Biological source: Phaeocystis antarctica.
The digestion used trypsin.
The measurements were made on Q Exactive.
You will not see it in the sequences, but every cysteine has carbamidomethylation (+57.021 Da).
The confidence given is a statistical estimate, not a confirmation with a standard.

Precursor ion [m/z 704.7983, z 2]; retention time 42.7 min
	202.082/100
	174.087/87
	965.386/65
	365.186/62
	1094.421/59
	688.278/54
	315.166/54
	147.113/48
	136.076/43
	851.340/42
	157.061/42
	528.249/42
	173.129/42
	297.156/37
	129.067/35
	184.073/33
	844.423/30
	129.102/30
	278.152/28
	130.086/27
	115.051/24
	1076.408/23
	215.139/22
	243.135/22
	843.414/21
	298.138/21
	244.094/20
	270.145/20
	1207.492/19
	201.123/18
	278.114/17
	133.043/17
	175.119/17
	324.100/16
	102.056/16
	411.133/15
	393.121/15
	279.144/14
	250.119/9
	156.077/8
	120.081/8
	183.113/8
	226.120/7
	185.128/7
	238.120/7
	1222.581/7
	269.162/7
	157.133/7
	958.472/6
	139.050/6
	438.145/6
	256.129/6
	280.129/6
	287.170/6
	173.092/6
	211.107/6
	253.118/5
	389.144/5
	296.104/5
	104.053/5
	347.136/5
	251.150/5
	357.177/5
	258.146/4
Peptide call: NSLENYCYSMK (0.99)
Calculated mass: 1407.5799 Da | Mass error: +1.5 ppm | Share of listed intensity explained: 77% | Measured neutral mass: 1407.582 Da
Annotated peaks:
147.113	y1
278.152	y2
365.186	y3
528.249	y4
688.278	y5
851.340	y6
965.386	y7
1094.421	y8
202.082	b2
315.166	b3
129.102	y1-18
130.086	y1-17
1076.408	y8-18
184.073	b2-18
297.156	b3-18
298.138	b3-17
174.087	a2
287.170	a3
173.129	int(SL-28)
183.113	int(SL-18)
201.123	int(SL)
215.139	int(LE-28)
243.135	int(LE)
244.094	int(EN)
250.119	int(NY-28)
278.114	int(NY)
296.104	int(YC-28)
324.100	int(YC)
357.177	int(LEN)
393.121	int(CYS-18)
411.133	int(CYS)
438.145	int(NYC)
102.056	imm E
104.053	imm M
133.043	imm C(cam)
136.076	imm Y